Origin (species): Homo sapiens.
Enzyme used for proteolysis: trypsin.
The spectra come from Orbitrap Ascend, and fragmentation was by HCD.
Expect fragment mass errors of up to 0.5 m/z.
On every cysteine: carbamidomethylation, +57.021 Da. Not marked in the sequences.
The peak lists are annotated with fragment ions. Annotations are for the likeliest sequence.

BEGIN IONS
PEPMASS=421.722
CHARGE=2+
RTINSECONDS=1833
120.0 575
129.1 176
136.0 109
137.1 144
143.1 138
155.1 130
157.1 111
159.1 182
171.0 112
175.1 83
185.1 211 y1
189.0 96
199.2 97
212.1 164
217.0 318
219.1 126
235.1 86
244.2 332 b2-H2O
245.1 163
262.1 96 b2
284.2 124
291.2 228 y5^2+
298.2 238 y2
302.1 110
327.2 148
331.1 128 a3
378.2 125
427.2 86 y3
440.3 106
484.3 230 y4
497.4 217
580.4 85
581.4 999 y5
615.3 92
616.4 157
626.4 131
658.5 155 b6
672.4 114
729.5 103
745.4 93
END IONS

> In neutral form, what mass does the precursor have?
Using (m/z − 1.00728) × 2, the mass is 841.429 Da.

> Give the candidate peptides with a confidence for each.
{"FNPGELR[+10.0083]": 0.99}

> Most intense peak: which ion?
Peak at m/z 581.4, assigned y5: the last 5 residues (PGELR), charge 1+.

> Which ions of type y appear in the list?
y1, y2, y3, y4 and y5.